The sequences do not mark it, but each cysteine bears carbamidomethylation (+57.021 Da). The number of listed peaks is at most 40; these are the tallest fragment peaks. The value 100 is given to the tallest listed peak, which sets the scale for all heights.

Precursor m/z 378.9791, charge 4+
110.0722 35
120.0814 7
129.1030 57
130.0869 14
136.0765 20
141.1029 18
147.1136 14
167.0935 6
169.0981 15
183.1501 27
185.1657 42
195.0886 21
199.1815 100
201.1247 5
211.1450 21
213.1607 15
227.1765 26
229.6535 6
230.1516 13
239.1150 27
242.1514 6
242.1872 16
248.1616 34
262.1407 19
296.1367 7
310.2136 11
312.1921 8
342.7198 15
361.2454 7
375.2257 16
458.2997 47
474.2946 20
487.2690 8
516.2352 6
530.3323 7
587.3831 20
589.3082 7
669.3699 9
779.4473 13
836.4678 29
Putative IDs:
  ILLVTHGPSHPITK	near certain, 99%
PTMs: none; Calculated monoisotopic mass: 1511.8824 Da; Mass error: +3.2 ppm; Bonds covered: 8 of 13; Organism: Homo sapiens; Order not shown by the fragments: L3-T5, P8-H10
Assigned peaks: y1 = 147.1136, y2 = 248.1616, y3 = 361.2454, y4 = 458.2997, y4^2 = 229.6535, y7 = 779.4473, y8 = 836.4678, y9^2 = 487.2690, b2 = 227.1765, y1-18 = 129.1030, y1-17 = 130.0869, y2-18 = 230.1516, a2 = 199.1815, internal HG-28 = 167.0935, internal PI-28 = 183.1501, internal LV-28 = 185.1657, internal HG = 195.0886, internal VT = 201.1247, internal PI = 211.1450, internal LV = 213.1607, internal TH = 239.1150, internal THG = 296.1367, internal PIT = 312.1921, Imm-H = 110.0722

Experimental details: The sample originates from Homo sapiens. The experiment used HCD for fragmentation.